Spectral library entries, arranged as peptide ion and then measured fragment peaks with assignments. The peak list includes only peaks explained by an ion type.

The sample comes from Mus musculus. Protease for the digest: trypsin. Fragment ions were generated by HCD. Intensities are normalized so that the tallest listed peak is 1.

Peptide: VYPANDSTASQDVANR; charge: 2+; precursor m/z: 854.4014
* 136.075 -> 0.27 (Y immonium)
* 141.102 -> 0.15 (internal PA-CO)
* 169.097 -> 0.22 (internal PA)
* 175.119 -> 0.11 (y_1)
* 235.143 -> 0.29 (a_2)
* 263.139 -> 0.12 (b_2)
* 283.140 -> 0.20 (internal PAN)
* 360.197 -> 0.19 (b_3)
* 398.167 -> 0.31 (internal PAND)
* 459.266 -> 0.17 (y_4)
* 485.198 -> 0.09 (internal PANDS)
* 574.292 -> 0.12 (y_5)
* 702.344 -> 0.09 (y_6)
* 714.333 -> 0.10 (y_14-H2O++)
* 714.823 -> 0.23 (y_14-NH3++)
* 723.333 -> 1.00 (y_14++)
* 789.386 -> 0.34 (y_7)
* 804.862 -> 0.09 (y_15++)
* 805.358 -> 0.13 (y_15++ 13C)
* 860.423 -> 0.32 (y_8)
* 961.467 -> 0.24 (y_9)
* 1048.500 -> 0.38 (y_10)
* 1163.523 -> 0.20 (y_11)
* 1277.570 -> 0.28 (y_12)
* 1348.608 -> 0.15 (b_13)
* 1445.655 -> 0.28 (y_14)
Posterior probability: 0.99